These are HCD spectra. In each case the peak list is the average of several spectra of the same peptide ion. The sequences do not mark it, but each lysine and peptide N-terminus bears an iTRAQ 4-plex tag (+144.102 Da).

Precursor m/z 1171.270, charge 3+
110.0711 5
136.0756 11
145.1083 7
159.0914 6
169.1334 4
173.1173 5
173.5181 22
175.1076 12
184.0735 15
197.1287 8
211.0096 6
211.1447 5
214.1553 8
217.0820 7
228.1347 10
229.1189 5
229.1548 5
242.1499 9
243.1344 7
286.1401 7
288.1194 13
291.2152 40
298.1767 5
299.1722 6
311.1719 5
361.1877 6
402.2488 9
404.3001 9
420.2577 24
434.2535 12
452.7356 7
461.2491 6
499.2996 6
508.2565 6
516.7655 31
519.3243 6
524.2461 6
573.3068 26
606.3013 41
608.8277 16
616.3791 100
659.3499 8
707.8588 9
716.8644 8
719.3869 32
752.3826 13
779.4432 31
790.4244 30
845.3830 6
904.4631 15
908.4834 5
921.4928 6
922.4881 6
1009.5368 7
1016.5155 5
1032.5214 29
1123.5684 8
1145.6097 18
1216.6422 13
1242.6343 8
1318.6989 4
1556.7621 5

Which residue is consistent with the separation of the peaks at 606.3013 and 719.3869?
Observed difference: 113.0856. Matching residue: leucine or isoleucine (L/I). Residue mass: 113.0841.

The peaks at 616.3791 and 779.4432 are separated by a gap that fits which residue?
The gap is 163.0641, which matches tyrosine (Y), residue mass 163.0633.

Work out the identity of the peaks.
616.3791: y4
606.3013: b5
291.2152: y1
719.3869: b6
779.4432: y5
790.4244: b7
1032.5214: b9
420.2577: y2
1145.6097: b10
904.4631: b8
288.1194: int(ATD)
1216.6422: b11
434.2535: b3
136.0756: Y immonium
228.1347: int(VQ)
242.1499: int(QL)
402.2488: y2-H2O
1123.5684: y8
214.1553: int(QL-CO)
197.1287: int(PV)
1009.5368: y7
145.1083: cleaved tag
217.0820: int(TD)
286.1401: int(GDI)
519.3243: y3
299.1722: int(IAN)
229.1189: int(DI)
908.4834: y6
169.1334: int(PV-CO)

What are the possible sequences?
AFAGDIANQLATDAVQILGGNGFNTEYPVEK
ID confidence: firm
Competing matches: none